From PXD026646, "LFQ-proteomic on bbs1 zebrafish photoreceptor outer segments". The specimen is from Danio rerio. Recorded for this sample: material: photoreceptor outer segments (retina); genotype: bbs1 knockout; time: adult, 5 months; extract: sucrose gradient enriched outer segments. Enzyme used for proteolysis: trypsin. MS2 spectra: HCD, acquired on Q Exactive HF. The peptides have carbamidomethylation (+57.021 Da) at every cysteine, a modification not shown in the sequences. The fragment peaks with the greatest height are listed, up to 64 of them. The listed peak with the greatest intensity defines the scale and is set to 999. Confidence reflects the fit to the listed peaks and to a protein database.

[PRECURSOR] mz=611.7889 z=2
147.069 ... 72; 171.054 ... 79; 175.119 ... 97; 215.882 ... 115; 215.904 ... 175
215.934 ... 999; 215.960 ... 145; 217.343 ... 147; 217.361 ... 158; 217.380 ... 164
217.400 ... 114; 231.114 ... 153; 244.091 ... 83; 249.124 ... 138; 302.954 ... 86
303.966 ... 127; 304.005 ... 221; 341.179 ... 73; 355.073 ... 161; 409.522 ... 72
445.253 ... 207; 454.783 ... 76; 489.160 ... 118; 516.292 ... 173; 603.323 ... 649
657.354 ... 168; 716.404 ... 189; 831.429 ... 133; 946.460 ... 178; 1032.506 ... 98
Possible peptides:
1. EFDDLSAAAQR [99%]
Error: +0.5 ppm
Cleavages seen: 7 of 10
Source protein: Sarcoplasmic/endoplasmic reticulum calcium ATPase 2b isoform X1 (atp2a2b, A0ACD6B7I4)
Location: 655-665
Species: Danio rerio
Observed mass: 1221.563 Da
Stretches of unproven order: E1-F2, A8-Q10
Annotated peaks: 603.323 -> y6 | 445.253 -> y4 | 716.404 -> y7 | 946.460 -> y9 | 516.292 -> y5 | 249.124 -> a2 | 831.429 -> y8 | 489.160 -> b4-H2O | 175.119 -> y1